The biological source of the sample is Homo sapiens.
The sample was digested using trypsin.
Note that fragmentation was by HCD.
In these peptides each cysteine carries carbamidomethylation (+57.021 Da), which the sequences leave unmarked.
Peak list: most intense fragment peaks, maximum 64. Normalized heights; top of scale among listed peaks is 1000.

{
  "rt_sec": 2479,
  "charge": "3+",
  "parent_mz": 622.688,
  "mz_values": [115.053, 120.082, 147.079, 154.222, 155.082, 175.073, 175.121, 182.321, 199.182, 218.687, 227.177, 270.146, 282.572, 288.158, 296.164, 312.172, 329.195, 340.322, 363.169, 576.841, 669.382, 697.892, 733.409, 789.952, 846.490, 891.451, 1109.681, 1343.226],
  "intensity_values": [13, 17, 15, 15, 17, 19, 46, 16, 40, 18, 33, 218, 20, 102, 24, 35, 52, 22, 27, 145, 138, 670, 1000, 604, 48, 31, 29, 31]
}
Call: SSILAGGQPRWTLAVPGR
How sure: high, 90%
Could also be: none close
Mods: none
Elemental formula: C83H136N26O23
Calculated mass: 1865.0272 Da
Explained intensity: 93%
Protein match: Guanine nucleotide-binding protein subunit beta-like protein 1 (GNB1L, Q9BYB4)
Species: Homo sapiens
Ion assignments:
mz,ion
175.121,y1
329.195,y3
576.841,y10²⁺
669.382,y12²⁺
697.892,y13²⁺
733.409,y14²⁺
789.952,y15²⁺
846.490,y16²⁺
175.073,b2
288.158,b3
312.172,y3-NH3
270.146,b3-H2O
147.079,a2
115.053,GG internal
155.082,PG internal
199.182,IL-CO internal
227.177,IL internal